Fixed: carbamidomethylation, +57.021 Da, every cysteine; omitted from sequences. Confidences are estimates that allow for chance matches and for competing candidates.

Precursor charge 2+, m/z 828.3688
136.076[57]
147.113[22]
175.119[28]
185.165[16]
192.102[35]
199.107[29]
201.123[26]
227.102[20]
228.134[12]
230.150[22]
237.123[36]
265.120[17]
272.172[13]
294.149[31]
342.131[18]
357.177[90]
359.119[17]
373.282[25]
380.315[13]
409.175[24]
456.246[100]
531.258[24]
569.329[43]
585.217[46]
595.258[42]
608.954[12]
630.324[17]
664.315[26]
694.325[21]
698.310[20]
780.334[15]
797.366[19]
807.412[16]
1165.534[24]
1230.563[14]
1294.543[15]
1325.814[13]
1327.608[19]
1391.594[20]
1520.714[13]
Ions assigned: immonium Y 136.076, y1 147.113, y2-CH4SO 230.150, a2 237.123, b2 265.120, y2 294.149, int(PED) 342.131, int(NEI) 357.177, int(EDN) 359.119, y3 409.175, int(NEIV) 456.246, y4-CH4SO 531.258, int(PEDNE) 585.217, y4 595.258, y5-CH4SO 630.324, y5 694.325, y6 807.412, y9 1165.534, y10-CH4SO 1230.563, y10 1294.543, y11 1391.594
Ranked matches:
* YTPEDNEIVWN(deam)M(ox)K [99%]
Theoretical neutral mass: 1654.7185 Da
Backbone bonds with an ion: 9 of 12

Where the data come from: Conditions of this sample: organism: Pseudodiploria clivosa; material: coral nubbin (tissue with skeleton). Proteolysis was carried out with trypsin. The experiment used Orbitrap Fusion Lumos as its mass spectrometer.